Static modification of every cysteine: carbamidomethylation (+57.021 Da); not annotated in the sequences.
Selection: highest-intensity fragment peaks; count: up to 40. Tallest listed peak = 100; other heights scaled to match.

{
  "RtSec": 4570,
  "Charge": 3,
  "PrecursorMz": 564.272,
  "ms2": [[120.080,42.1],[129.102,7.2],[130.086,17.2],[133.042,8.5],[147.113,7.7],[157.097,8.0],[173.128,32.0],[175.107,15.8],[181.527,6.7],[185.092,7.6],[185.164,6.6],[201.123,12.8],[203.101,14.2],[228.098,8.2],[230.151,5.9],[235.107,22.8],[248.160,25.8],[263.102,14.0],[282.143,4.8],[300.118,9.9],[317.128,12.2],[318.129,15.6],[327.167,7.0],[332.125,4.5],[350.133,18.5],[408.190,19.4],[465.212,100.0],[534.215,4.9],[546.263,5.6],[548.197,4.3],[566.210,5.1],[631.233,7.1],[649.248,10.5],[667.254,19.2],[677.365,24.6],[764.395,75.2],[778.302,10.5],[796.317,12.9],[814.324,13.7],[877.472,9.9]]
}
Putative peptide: TTDFSDFLSIVGCTK (confidence 0.99)
Mods: only the fixed ones | Intensity explained: 91% | Bond coverage: 10 of 14 | From protein: Cysteine and histidine-rich domain-containing protein 1 (Chordc1, Q9D1P4) | Protein's organism: Mus musculus | Neutral mass: 1689.794 Da | Stretches of unproven order: F4-D6, I10-V11
Peak labels: {"147.113": "y1", "248.160": "y2", "408.190": "y3", "465.212": "y4", "677.365": "y6", "764.395": "y7", "877.472": "y8", "203.101": "b2", "318.129": "b3", "667.254": "b6", "814.324": "b7", "129.102": "y1-H2O", "130.086": "y1-NH3", "230.151": "y2-H2O", "546.263": "y5-H2O", "185.092": "b2-H2O", "300.118": "b3-H2O", "534.215": "b5-H2O", "649.248": "b6-H2O", "796.317": "b7-H2O", "175.107": "a2", "157.097": "int(VG)", "173.128": "int(LS-CO)", "201.123": "int(LS)", "235.107": "int(FS)", "263.102": "int(DF)", "317.128": "int(VGC)", "332.125": "int(DFS-H2O)", "350.133": "int(DFS)", "120.080": "imm. F", "133.042": "imm. C(cam)"}

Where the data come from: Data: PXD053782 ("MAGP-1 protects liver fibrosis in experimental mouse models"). Sample from Mus musculus. Experimental condition: material: liver extracellular matrix scaffold; genotype: wild type (Mfap2+/+ littermate); treatment: carbon tetrachloride (CCl4) injection; time: 8 weeks of CCl4; extract: decellularized insoluble matrix, in-solution digest. Protease for the digest: trypsin. Acquired on LTQ Orbitrap Elite with HCD.